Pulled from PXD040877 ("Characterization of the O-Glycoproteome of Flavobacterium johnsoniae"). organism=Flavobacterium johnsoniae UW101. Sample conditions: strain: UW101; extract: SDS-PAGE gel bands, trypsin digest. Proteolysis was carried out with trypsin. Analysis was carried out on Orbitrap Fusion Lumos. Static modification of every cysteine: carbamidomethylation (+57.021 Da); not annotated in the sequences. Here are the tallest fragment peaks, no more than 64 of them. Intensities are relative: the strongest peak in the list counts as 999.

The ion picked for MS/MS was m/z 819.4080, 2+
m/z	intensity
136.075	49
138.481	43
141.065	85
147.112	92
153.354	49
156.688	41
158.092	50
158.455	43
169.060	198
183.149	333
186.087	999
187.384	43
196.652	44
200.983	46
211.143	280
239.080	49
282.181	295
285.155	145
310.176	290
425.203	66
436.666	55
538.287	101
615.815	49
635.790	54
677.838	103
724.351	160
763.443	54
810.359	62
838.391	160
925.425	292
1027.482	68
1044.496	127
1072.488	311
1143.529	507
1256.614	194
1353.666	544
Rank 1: ANVPLAFSNGEIDYK
Assignment confidence: high
Chemical formula: C74H112N18O24
Precursor error: -5.0 ppm
Bond coverage: 12 of 14
Source protein: Membrane protein insertase YidC (yidC, A5FHA5)
Residues: 316-330
Species: Flavobacterium johnsoniae
Precursor neutral mass: 1636.801 Da
Order not fixed by the main ion series: A1-N2, G10-E11
Assigned peaks: 147.112 = y1; 310.176 = y2; 425.203 = y3; 538.287 = y4; 724.351 = y6; 838.391 = y7; 925.425 = y8; 1072.488 = y9; 1143.529 = y10; 1256.614 = y11; 1353.666 = y12; 186.087 = b2; 285.155 = b3; 169.060 = b2-NH3; 158.092 = a2; 183.149 = PL-CO internal; 211.143 = PL internal; 282.181 = PLA internal; 136.075 = Imm-Y